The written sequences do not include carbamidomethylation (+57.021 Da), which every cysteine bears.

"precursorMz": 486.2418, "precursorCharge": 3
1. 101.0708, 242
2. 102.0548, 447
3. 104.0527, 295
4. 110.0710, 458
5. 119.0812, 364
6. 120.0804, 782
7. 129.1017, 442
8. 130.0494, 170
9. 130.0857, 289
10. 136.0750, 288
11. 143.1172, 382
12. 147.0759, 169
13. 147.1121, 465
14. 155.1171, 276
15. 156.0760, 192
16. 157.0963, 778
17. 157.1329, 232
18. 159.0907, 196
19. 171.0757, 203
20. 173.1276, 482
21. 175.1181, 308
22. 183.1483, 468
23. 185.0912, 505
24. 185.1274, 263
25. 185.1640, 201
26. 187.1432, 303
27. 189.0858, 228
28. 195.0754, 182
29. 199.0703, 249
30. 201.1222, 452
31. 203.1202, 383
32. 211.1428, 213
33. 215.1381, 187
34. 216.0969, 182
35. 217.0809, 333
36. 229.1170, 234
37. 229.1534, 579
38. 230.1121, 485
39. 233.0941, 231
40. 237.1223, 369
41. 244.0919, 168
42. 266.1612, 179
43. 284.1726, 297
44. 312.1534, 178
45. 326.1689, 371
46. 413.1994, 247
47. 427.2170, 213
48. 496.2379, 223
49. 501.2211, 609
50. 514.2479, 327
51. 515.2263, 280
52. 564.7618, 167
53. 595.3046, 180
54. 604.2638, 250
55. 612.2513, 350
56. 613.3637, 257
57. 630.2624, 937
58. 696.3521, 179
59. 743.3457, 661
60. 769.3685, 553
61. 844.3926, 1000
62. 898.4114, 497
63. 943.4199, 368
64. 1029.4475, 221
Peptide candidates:
  SPIDTVTLECGHK [0.99]
Chemical formula: C61H101N17O22S | Theoretical neutral mass: 1455.7028 Da | Error: +0.5 ppm | Bond coverage: 9 of 12 | Source protein: E3 ubiquitin-protein ligase DZIP3-like (LOC116303851, A0A6P8IQU7) | Residues: 340-352 | Measured neutral mass: 1455.704 Da | Residues whose order the peaks leave open: S1-P2, I3-D4, C10-G11
Ion assignments: 147.1121: y1, 284.1726: y2, 501.2211: y4, 630.2624: y5, 743.3457: y6, 844.3926: y7, 185.0912: b2, 413.1994: b4, 514.2479: b5, 129.1017: y1-H2O, 130.0857: y1-NH3, 266.1612: y2-H2O, 612.2513: y5-H2O, 496.2379: b5-H2O, 595.3046: b6-H2O, 696.3521: b7-H2O, 157.0963: a2, 326.1689: int. PID, 427.2170: int. PIDT, 102.0548: E immonium, 110.0710: H immonium

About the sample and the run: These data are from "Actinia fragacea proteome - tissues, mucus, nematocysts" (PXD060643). The sample derives from Actinia fragacea. Conditions of this sample: extract: SDT buffer protein extract, trypsin digest. The enzyme used for digestion was trypsin. These spectra were measured on Q Exactive HF.